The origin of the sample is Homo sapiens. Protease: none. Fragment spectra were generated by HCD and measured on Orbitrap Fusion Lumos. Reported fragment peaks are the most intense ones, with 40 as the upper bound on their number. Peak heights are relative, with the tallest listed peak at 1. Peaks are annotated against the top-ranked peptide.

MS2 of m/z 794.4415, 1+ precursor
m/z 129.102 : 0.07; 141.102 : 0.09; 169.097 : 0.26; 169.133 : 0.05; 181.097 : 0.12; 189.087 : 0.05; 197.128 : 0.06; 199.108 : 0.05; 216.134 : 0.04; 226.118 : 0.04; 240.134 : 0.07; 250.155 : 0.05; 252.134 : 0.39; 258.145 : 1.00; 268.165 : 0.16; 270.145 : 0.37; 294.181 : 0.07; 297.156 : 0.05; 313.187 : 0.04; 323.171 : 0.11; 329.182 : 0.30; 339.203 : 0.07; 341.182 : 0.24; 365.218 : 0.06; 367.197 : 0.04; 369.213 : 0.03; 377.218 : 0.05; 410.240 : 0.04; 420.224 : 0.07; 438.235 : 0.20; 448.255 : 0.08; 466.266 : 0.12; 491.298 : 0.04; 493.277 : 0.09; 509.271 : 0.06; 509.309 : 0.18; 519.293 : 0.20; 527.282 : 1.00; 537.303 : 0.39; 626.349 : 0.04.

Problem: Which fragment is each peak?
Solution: 258.145 is y3; 329.182 is y4; 527.282 is y6; 626.349 is y7; 169.097 is b2; 268.165 is b3; 365.218 is b4; 466.266 is b5; 537.303 is b6; 240.134 is y3-18; 509.271 is y6-18; 448.255 is b5-18; 519.293 is b6-18; 141.102 is a2; 509.309 is a6; 169.133 is int PV-28; 181.097 is int PT-18; 197.128 is int PV; 199.108 is int PT; 252.134 is int PTA-18; 270.145 is int PTA; 294.181 is int PVP; 341.182 is int TAPA; 367.197 is int PTAP; 369.213 is int VPTA; 438.235 is int PTAPA

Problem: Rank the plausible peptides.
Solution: APVPTAPAA
Match confidence: 99%

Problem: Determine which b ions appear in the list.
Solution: b2, b3, b4, b5 and b6.

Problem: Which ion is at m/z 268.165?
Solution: For m/z 268.165, the assignment is b3: the first 3 residues (APV), charge 1+.

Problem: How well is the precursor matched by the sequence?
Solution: We calculate m/z 794.4407, so the error is +1.0 ppm.